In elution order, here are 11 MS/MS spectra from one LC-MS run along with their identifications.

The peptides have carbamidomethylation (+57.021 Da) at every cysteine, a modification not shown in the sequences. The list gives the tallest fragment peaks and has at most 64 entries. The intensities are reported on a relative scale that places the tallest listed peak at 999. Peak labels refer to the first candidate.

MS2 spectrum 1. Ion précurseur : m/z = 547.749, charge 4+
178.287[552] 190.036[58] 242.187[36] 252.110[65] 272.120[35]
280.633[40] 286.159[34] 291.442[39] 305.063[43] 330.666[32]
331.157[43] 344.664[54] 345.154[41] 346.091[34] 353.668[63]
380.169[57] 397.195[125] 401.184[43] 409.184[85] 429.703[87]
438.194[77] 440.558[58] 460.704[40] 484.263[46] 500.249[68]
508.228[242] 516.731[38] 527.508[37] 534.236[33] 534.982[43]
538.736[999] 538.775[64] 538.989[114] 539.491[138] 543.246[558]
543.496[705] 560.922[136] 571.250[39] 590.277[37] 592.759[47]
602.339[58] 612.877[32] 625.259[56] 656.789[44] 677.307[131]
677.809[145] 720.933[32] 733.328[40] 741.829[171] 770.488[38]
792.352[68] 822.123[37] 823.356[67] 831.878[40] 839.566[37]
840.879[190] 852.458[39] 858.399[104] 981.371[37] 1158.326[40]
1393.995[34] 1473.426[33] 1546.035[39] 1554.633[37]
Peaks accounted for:
- 590.277: y5
- 858.399: y8 +PGN
- 429.703: y8 2+
- 677.307: y12 2+
- 741.829: y13 2+ +E
- 792.352: y14 2+ +T
- 840.879: y15 2+ +P
- 560.922: y15 3+
- 252.110: b2 +HN
- 380.169: b3 +Q
- 508.228: b4 +Q
- 353.668: b6 2+ +PT
- 831.878: y15-H2O 2+
- 344.664: b6-H2O 2+
- 345.154: b6-NH3 2+
- 409.184: b7-H2O 2+
- 592.759: b10-H2O 2+
- 656.789: b11-H2O 2+
- 543.246: precursor-H2O 4+
- 543.496: precursor-NH3 4+
- 677.809: y12 2+ isotope
Proposed peptides:
- HNQQPTETEHQPGNEDKQA (good)
Explained intensity: 46%; Bonds covered: 8 of 18; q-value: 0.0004

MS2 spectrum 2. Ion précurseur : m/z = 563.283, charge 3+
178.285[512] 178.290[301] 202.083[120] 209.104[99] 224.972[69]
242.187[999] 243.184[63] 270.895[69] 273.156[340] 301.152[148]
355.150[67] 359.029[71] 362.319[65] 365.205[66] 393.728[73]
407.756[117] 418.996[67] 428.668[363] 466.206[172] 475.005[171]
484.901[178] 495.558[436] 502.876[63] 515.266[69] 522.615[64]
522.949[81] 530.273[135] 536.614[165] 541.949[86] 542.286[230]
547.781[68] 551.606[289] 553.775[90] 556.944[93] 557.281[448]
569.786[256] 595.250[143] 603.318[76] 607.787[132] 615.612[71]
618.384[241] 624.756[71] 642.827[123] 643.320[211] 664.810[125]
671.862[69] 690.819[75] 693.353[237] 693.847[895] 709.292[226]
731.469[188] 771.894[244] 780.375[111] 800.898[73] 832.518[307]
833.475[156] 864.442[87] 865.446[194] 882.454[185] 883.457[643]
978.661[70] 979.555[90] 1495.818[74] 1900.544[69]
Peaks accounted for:
- 618.384: y5
- 731.469: y6 +L
- 832.518: y7 +T
- 979.555: y8 +M(+15.99)
- 209.104: b2 +HA
- 466.206: b4 +EQ
- 595.250: b5 +E
- 709.292: b6 +N
- 355.150: b6 2+
- 428.668: b7 2+ +M(+15.99)
- 407.756: y7-H2O 2+
- 541.949: precursor-CH4SO 3+
- 557.281: precursor-H2O 3+
Proposed peptides:
- HAEQENM(+15.99)TLTELKK (firm)
Explained intensity: 21%; Bonds covered: 7 of 13; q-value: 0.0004

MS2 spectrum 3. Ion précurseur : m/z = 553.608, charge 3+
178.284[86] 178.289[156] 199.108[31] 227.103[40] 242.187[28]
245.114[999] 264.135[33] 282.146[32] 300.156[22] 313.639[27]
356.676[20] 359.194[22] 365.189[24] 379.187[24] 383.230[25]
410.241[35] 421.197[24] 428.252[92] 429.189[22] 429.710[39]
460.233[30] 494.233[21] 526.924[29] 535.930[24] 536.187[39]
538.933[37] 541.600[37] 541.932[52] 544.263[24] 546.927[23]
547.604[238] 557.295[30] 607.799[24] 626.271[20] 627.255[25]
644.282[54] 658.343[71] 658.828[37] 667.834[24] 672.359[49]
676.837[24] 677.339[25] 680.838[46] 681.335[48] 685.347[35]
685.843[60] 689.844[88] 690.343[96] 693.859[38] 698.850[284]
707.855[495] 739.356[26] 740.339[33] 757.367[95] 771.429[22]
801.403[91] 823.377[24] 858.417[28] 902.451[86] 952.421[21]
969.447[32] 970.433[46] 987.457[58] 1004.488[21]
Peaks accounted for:
- 245.114: y2 +PE
- 544.263: y5 +PTT
- 672.359: y6 +K
- 801.403: y7 +E
- 902.451: y8 +T
- 429.189: b3 +QYH
- 644.282: b5 +SQ
- 757.367: b6 +L
- 379.187: b6 2+
- 858.417: b7 +T
- 429.710: b7 2+
- 987.457: b8 +E
- 494.233: b8 2+
- 707.855: b12 2+
- 227.103: y2-H2O
- 626.271: b5-H2O
- 627.255: b5-NH3
- 313.639: b5-H2O 2+
- 739.356: b6-H2O
- 740.339: b6-NH3
- 421.197: b7-NH3 2+
- 969.447: b8-H2O
- 970.433: b8-NH3
- 698.850: b12-H2O 2+
- 264.135: a2
- 547.604: precursor-H2O 3+
- 199.108: internal PT
- 282.146: internal PTT-H2O
- 300.156: internal PTT
- 359.194: internal TEK
- 428.252: internal KPTT
Proposed peptides:
- QYHSQLTEKPTTPE (firm)
Explained intensity: 69%; Bonds covered: 7 of 13; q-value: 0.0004

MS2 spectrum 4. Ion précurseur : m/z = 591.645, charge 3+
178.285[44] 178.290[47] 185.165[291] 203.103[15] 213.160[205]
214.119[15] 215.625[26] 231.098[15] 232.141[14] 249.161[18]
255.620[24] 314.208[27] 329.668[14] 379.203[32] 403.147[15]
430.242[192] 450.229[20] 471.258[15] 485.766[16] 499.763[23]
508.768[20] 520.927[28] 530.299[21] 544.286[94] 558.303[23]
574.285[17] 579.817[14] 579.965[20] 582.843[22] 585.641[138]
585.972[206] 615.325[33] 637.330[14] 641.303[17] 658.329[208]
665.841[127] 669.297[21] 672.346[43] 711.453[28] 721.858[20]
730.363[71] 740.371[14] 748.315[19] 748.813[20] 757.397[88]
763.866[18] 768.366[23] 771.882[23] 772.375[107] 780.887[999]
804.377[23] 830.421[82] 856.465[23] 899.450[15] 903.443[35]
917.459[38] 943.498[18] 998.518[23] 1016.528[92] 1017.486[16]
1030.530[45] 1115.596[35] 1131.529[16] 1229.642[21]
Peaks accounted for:
- 232.141: y2 +GR
- 430.242: y4 +PT
- 215.625: y4 2+
- 544.286: y5 +N
- 658.329: y6 +N
- 329.668: y6 2+
- 757.397: y7 +V
- 379.203: y7 2+
- 856.465: y8 +V
- 943.498: y9 +S
- 1030.530: y10 +S
- 579.817: y11 2+ +K
- 637.330: y12 2+ +D
- 665.841: y13 2+ +G
- 730.363: y14 2+ +E
- 780.887: y15 2+ +T
- 520.927: y15 3+
- 213.160: b2 +IV
- 314.208: b3 +T
- 830.421: b8
- 917.459: b9 +S
- 1016.528: b10 +V
- 508.768: b10 2+
- 1115.596: b11 +V
- 558.303: b11 2+
- 1229.642: b12 +N
- 615.325: b12 2+
- 672.346: b13 2+ +N
- 641.303: y6-NH3
- 740.371: y7-NH3
- 771.882: y15-H2O 2+
- 772.375: y15-NH3 2+
- 899.450: b9-H2O
- 450.229: b9-H2O 2+
- 998.518: b10-H2O
- 499.763: b10-H2O 2+
- 185.165: a2
- 585.641: precursor-H2O 3+
- 585.972: precursor-NH3 3+
- 203.103: internal TE-CO
- 214.119: internal VN
- 231.098: internal TE
- 403.147: internal TEGD
Proposed peptides:
- IVTEGDKSSVVNNPTGR (firm)
Explained intensity: 88%; Bonds covered: 13 of 16; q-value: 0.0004

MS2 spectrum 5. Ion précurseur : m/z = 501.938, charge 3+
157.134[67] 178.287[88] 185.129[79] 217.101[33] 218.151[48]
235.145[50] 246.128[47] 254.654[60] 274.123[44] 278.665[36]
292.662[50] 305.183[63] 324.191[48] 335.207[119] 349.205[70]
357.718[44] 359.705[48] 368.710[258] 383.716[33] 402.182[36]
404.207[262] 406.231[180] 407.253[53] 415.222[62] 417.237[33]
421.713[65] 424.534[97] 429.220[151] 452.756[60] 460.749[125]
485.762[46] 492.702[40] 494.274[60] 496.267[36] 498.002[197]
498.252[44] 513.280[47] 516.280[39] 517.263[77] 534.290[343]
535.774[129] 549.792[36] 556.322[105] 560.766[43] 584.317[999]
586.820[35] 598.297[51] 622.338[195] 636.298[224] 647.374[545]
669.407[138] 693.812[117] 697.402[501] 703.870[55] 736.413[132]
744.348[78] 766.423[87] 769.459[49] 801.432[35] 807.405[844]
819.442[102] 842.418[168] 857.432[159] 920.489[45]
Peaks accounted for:
- 218.151: y2 +AK
- 305.183: y3 +S
- 406.231: y4 +T
- 534.290: y5 +Q
- 647.374: y6 +L
- 324.191: y6 2+
- 807.405: y7 +C
- 404.207: y7 2+
- 920.489: y8 +I
- 460.749: y8 2+
- 496.267: y9 2+ +A
- 513.280: b5
- 584.317: b6 +A
- 292.662: b6 2+
- 697.402: b7 +I
- 349.205: b7 2+
- 857.432: b8 +C
- 429.220: b8 2+
- 485.762: b9 2+ +L
- 549.792: b10 2+ +Q
- 516.280: y5-H2O
- 517.263: y5-NH3
- 556.322: a6
- 669.407: a7
- 157.134: internal AI-CO
- 185.129: internal AI
- 246.128: internal IC-CO
- 274.123: internal IC
- 402.182: internal CLQ
Proposed peptides:
- LRGEGAICLQTSAK (firm)
Explained intensity: 64%; Bonds covered: 8 of 13; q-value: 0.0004

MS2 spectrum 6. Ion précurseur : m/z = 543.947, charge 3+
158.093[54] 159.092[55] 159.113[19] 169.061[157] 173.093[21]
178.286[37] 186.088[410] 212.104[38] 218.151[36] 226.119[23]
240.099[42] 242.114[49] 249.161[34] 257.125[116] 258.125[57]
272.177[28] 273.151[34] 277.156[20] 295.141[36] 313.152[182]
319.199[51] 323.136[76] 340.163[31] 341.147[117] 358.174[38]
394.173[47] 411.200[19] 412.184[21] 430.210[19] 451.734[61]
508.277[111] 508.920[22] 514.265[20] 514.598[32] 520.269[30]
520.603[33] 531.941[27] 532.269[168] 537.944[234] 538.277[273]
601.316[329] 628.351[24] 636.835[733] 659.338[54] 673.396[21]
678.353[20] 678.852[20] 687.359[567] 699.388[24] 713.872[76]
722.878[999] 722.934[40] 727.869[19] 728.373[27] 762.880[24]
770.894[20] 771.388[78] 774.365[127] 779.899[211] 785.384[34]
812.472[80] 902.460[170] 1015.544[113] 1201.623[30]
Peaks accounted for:
- 218.151: y2 +AK
- 319.199: y3 +T
- 273.151: y5 2+ +PE
- 659.338: y6 +N
- 774.365: y7 +D
- 902.460: y8 +K
- 451.734: y8 2+
- 1015.544: y9 +L
- 508.277: y9 2+
- 1201.623: y10 +W
- 601.316: y10 2+
- 636.835: y11 2+ +A
- 687.359: y12 2+ +T
- 722.878: y13 2+ +A
- 779.899: y14 2+ +N
- 520.269: y14 3+
- 186.088: b2 +AN
- 257.125: b3 +A
- 358.174: b4 +T
- 728.373: b7 +AWL
- 678.353: y12-H2O 2+
- 678.852: y12-NH3 2+
- 713.872: y13-H2O 2+
- 770.894: y14-H2O 2+
- 771.388: y14-NH3 2+
- 169.061: b2-NH3
- 240.099: b3-NH3
- 340.163: b4-H2O
- 341.147: b4-NH3
- 411.200: b5-H2O
- 412.184: b5-NH3
- 158.093: a2
- 537.944: precursor-H2O 3+
- 538.277: precursor-NH3 3+
- 173.093: internal AT
- 212.104: internal NP
- 258.125: internal AW
- 430.210: internal ATAW
- 159.092: immonium W
- 520.603: y14 3+ isotope
Proposed peptides:
- ANATAWLKDNPETAK (firm)
Explained intensity: 84%; Bonds covered: 12 of 14; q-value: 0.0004

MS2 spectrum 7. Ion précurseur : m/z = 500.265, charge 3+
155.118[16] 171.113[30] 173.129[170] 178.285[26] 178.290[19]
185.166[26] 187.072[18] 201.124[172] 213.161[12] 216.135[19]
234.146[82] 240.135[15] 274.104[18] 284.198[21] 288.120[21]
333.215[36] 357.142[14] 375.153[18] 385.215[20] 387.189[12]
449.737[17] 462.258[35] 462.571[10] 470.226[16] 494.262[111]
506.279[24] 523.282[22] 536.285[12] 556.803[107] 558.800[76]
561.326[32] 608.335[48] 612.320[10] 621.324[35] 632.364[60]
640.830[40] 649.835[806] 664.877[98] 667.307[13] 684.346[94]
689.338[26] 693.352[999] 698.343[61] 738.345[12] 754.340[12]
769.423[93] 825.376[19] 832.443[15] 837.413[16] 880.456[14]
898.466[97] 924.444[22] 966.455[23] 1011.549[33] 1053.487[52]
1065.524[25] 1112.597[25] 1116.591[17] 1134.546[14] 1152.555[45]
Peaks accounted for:
- 234.146: y2 +SK
- 333.215: y3 +V
- 462.258: y4 +E
- 561.326: y5 +V
- 632.364: y6 +A
- 769.423: y7 +H
- 385.215: y7 2+
- 898.466: y8 +E
- 449.737: y8 2+
- 1011.549: y9 +L
- 506.279: y9 2+
- 1112.597: y10 +T
- 556.803: y10 2+
- 621.324: y11 2+ +E
- 649.835: y12 2+ +G
- 693.352: y13 2+ +S
- 462.571: y13 3+
- 201.124: b2 +LS
- 387.189: b4 +GE
- 216.135: y2-H2O
- 880.456: y8-H2O
- 612.320: y11-H2O 2+
- 640.830: y12-H2O 2+
- 684.346: y13-H2O 2+
- 240.135: b3-H2O
- 470.226: b5-H2O
- 173.129: a2
- 494.262: precursor-H2O 3+
- 171.113: internal AV
- 187.072: internal GE
- 274.104: internal SGE
- 288.120: internal GET
- 375.153: internal SGET
Proposed peptides:
- LSGETLEHAVEVSK (firm)
Explained intensity: 81%; Bonds covered: 12 of 13; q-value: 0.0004

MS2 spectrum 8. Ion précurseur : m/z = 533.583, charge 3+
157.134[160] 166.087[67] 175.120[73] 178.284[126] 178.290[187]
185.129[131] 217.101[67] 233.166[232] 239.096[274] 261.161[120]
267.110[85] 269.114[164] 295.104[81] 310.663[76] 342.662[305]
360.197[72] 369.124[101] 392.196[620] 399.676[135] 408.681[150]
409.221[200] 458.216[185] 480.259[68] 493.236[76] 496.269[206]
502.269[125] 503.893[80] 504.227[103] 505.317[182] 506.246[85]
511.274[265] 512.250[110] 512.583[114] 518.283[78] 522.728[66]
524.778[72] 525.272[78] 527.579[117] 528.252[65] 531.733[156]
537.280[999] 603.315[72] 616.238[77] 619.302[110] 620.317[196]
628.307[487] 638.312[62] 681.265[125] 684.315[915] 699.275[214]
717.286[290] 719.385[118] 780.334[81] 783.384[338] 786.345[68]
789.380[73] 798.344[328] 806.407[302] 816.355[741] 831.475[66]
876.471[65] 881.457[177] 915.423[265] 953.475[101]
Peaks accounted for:
- 175.120: y1 +R
- 409.221: y3 +SF
- 480.259: y4 +A
- 537.280: y5 +G
- 684.315: y6 +M(+15.99)
- 342.662: y6 2+
- 783.384: y7 +V
- 392.196: y7 2+
- 638.312: y11 2+
- 267.110: b2 +EH
- 616.238: b5 +GYE
- 717.286: b6 +T
- 816.355: b7 +V
- 408.681: b7 2+
- 915.423: b8 +V
- 458.216: b8 2+
- 531.733: b9 2+ +M(+15.99)
- 620.317: y6-CH4SO
- 310.663: y6-CH4SO 2+
- 719.385: y7-CH4SO
- 360.197: y7-CH4SO 2+
- 699.275: b6-H2O
- 798.344: b7-H2O
- 399.676: b7-H2O 2+
- 522.728: b9-H2O 2+
- 512.250: precursor-CH4SO 3+
- 527.579: precursor-H2O 3+
- 512.583: precursor-CH4SO 3+ isotope
Proposed peptides:
- EHGYETVVM(+15.99)GASFR (firm)
Explained intensity: 59%; Bonds covered: 10 of 13; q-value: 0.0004

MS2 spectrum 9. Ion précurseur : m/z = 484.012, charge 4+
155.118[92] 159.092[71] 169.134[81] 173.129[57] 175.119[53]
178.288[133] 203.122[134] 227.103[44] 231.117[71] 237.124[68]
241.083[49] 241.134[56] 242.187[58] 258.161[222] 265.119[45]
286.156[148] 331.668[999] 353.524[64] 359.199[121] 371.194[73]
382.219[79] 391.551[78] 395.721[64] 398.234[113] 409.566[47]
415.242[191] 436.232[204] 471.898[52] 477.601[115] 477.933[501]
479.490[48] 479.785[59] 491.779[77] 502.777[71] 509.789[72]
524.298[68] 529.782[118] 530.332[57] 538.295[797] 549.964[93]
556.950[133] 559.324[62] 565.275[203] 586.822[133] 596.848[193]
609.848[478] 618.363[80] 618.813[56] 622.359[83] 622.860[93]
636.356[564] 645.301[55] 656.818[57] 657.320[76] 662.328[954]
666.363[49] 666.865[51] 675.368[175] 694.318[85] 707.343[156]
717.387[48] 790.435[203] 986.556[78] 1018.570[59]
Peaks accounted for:
- 175.119: y1 +R
- 436.232: y3 +NF
- 565.275: y4 +E
- 662.328: y5 +P
- 331.668: y5 2+
- 549.964: y15 3+
- 286.156: b2 +WV
- 502.777: b9 2+
- 538.295: b10 2+ +A
- 359.199: b10 3+
- 586.822: b11 2+ +P
- 391.551: b11 3+
- 636.356: b12 2+ +V
- 645.301: y5-NH3
- 529.782: b10-NH3 2+
- 258.161: a2
- 227.103: internal PE
- 159.092: immonium W
Proposed peptides:
- WVLASRPHGAPVPENFR (firm)
Explained intensity: 51%; Bonds covered: 8 of 16; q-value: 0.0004

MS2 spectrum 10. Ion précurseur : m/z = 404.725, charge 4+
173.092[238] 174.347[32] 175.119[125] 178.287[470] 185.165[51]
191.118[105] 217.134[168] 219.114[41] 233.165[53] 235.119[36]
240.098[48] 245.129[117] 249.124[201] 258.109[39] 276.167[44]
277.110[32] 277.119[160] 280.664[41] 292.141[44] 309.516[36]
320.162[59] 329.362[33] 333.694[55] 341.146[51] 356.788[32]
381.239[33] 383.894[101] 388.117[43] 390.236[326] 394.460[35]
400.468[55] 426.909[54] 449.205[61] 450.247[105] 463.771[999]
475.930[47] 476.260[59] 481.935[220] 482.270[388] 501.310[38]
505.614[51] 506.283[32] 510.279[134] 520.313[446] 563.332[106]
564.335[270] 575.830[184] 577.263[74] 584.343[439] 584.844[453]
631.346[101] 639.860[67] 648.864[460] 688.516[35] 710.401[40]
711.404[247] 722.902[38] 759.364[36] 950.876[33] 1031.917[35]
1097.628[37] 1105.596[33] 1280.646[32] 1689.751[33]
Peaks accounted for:
- 175.119: y1 +R
- 276.167: y2 +T
- 510.279: y4 +PH
- 333.694: y5 2+ +R
- 390.236: y6 2+ +I
- 463.771: y7 2+ +F
- 309.516: y7 3+
- 520.313: y8 2+ +L
- 584.343: y9 2+ +Q
- 648.864: y10 2+ +E
- 481.935: y11 3+ +F
- 505.614: y12 3+ +A
- 173.092: b2 +TA
- 320.162: b3 +F
- 449.205: b4 +E
- 577.263: b5 +Q
- 575.830: y9-NH3 2+
- 639.860: y10-H2O 2+
- 400.468: precursor-NH3 4+
- 191.118: internal AF-CO
- 219.114: internal AF
- 235.119: internal PH
- 240.098: internal EQ-H2O
- 249.124: internal FE-CO
- 258.109: internal EQ
- 277.119: internal FE
- 584.844: y9 2+ isotope
Proposed peptides:
- TAFEQLFIRPHTR (firm)
Explained intensity: 62%; Bonds covered: 11 of 12; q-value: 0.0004

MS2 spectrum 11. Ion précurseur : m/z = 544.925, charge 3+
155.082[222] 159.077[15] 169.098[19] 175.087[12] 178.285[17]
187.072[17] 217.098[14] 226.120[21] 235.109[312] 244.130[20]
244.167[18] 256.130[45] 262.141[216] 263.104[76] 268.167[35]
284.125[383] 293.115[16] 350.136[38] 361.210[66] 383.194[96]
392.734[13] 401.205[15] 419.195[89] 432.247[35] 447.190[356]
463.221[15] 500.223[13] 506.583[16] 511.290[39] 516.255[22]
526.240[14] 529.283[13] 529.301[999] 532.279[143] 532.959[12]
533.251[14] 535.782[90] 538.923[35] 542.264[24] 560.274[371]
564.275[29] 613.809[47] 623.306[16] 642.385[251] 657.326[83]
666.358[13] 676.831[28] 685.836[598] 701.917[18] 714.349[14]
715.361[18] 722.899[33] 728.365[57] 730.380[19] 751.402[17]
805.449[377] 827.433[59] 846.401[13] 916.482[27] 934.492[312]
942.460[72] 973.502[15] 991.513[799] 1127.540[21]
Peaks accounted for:
- 623.306: y5
- 751.402: y6 +K
- 1127.540: y9 +DNF
- 564.275: y9 2+
- 613.809: y10 2+ +V
- 657.326: y11 2+ +S
- 685.836: y12 2+ +G
- 506.583: y13 3+ +F
- 263.104: b2 +DF
- 676.831: y12-H2O 2+
- 235.109: a2
- 538.923: precursor-H2O 3+
Proposed peptides:
- DFGSVDNFKAEFEK (good)
Explained intensity: 18%; Bonds covered: 7 of 13; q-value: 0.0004

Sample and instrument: The sample was sourced from Escherichia coli. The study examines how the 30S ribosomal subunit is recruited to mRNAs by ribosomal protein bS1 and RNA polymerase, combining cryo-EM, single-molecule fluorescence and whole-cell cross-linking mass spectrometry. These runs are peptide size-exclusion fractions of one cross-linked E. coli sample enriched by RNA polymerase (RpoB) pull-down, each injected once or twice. Whole-cell cross-linking of E. coli, RpoB pull-down, digestion, peptide size-exclusion chromatography fractionation; LC-MS/MS on Orbitrap Fusion Lumos. Sample conditions: fraction: peptide SEC fraction 11. Protease used: trypsin. The instrument was Orbitrap Fusion Lumos, and the fragmentation method was HCD.